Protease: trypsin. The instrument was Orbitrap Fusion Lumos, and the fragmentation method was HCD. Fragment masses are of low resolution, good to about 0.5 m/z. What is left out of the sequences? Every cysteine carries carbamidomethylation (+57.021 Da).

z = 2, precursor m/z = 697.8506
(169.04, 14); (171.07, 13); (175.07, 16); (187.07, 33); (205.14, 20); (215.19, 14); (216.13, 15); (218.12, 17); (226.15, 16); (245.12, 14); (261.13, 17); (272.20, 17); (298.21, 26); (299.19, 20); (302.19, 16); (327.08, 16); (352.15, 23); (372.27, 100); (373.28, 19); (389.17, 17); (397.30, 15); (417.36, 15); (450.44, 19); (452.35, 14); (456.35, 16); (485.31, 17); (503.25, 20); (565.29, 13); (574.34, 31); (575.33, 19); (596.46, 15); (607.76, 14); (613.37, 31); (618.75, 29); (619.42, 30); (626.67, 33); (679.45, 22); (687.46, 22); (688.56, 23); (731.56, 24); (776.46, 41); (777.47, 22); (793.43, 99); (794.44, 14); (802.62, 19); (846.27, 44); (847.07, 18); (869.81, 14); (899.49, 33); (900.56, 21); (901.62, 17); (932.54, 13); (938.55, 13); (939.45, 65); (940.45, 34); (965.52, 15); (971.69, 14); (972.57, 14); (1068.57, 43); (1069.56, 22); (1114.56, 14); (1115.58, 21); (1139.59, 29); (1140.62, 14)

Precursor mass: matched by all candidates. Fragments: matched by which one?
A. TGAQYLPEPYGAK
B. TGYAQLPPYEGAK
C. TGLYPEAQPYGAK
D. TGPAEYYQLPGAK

(D)

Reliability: 99%
Explained peaks:
218.12	y2
327.08	b4
372.27	y4
373.28	y4+i
456.35	b5
485.31	y5
613.37	y6
776.46	y7
777.47	y7+i
939.45	y8
940.45	y8+i
1068.57	y9
1069.56	y9+i
1139.59	y10
1140.62	y10+i